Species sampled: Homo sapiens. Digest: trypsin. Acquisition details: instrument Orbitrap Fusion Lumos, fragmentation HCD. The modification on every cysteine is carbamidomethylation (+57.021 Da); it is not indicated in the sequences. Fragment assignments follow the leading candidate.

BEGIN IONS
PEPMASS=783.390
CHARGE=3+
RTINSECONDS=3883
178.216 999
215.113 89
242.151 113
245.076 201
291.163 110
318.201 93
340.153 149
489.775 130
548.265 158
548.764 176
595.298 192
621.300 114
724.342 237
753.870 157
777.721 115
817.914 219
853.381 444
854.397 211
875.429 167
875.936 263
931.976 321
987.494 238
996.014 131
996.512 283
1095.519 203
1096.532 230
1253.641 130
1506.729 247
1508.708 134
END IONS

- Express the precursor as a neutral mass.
  The expression (m/z − 1.00728) × 3 evaluates to 2347.148 Da.

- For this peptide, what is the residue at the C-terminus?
  R, that is, arginine.

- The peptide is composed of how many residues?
  It has 19 residues.

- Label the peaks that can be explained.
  {"y4": 595.30, "y5": 724.34, "y6": 853.38, "y7": 1095.52, "y7²⁺": 548.27, "y12": 1506.73, "y12²⁺": 753.87, "y13²⁺": 817.91, "y14²⁺": 875.43, "y15²⁺": 931.98, "y16²⁺": 996.01, "b2": 245.08, "b12": 1253.64, "y16-NH3²⁺": 987.49, "b3-H2O": 340.15, "prec-NH3³⁺": 777.72, "internal LQ": 242.15, "y7²⁺ iso1": 548.76, "y14²⁺ iso1": 875.94, "y16²⁺ iso1": 996.51}

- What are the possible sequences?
  1. EDLQLDKPASGVK[GG]EEWYAR | 99%

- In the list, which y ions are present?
  y4, y5, y6, y7, y12, y13, y14, y15 and y16.